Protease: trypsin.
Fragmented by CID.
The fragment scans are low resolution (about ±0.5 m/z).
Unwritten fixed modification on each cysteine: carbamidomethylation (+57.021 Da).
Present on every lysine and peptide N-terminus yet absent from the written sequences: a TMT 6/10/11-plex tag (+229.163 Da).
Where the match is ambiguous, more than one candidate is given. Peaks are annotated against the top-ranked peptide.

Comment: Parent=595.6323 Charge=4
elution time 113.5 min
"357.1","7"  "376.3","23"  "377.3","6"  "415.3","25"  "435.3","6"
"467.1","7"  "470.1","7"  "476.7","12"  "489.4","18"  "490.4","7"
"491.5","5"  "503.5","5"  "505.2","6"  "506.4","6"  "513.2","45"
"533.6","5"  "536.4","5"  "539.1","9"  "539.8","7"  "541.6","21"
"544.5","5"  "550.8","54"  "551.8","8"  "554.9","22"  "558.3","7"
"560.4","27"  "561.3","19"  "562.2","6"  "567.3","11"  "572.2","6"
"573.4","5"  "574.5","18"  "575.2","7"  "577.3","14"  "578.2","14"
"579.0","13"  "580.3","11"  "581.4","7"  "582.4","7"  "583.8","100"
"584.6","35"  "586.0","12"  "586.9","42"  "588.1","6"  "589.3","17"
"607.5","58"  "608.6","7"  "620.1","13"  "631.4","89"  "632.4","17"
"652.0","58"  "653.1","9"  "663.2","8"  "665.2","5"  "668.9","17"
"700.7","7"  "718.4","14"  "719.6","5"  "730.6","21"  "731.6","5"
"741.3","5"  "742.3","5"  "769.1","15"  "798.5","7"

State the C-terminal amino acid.
K, lysine.

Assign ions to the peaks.
ion	m/z
y1	376.3
y2	489.4
y3	560.4
y4	631.4
y5	730.6
b4	718.4
b7(2+)	652.0
b9(2+)	769.1
b9(3+)	513.2
b10(3+)	550.8
b11(3+)	583.8
b12(3+)	607.5
y4+i	632.4
b4+i	719.6
y5+i	731.6

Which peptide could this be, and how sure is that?
FILDNLKPHLVAALK
Conf.: near certain
Also possible: none in contention

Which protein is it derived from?
Sacsin (SACS, Q9NZJ4), residues 708 to 722.

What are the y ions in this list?
y1, y2, y3, y4 and y5.

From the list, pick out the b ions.
b4, b7, b9, b10, b11 and b12.